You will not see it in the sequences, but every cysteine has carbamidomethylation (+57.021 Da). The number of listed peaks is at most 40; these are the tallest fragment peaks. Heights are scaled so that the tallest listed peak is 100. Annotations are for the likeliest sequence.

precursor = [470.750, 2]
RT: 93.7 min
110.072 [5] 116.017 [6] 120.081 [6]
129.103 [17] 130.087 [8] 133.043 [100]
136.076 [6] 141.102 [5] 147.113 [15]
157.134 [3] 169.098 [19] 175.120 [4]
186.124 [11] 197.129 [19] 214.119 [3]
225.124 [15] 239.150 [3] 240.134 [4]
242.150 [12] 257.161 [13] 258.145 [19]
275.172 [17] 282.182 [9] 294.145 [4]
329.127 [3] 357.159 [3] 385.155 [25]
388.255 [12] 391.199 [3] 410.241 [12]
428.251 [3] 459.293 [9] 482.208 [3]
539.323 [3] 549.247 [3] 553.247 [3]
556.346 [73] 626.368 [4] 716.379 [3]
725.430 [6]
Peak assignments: 147.113 is y1 | 275.172 is y2 | 388.255 is y3 | 459.293 is y4 | 556.346 is y5 | 716.379 is y6 | 225.124 is b2 | 385.155 is b3 | 482.208 is b4 | 553.247 is b5 | 129.103 is y1-18 | 130.087 is y1-17 | 257.161 is y2-18 | 258.145 is y2-17 | 539.323 is y5-17 | 197.129 is a2 | 357.159 is a3 | 141.102 is PA-28 internal | 169.098 is PA internal | 242.150 is IQ internal | 282.182 is PAI internal | 329.127 is CPA internal | 410.241 is PAIQ internal | 133.043 is C(cam) immonium
Suggested sequence: [-17.0265]-QLCPAIQK
Certainty: 99%
Alternative assignments: nothing close
Elemental formula: C41H69N11O12S; Monoisotopic mass: 939.4848 Da; From protein: mRNA-decapping enzyme 1B (DCP1B, Q8IZD4); Position in protein: 289-296; Species: Homo sapiens; Order taken from the database: Q1-L2

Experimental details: The analysed material came from Homo sapiens. Recorded for this sample: strain: HEK293T; material: cells; method: Q Exactive, data-dependent MS/MS. Peptides were generated by digestion with trypsin. Fragmentation method: HCD.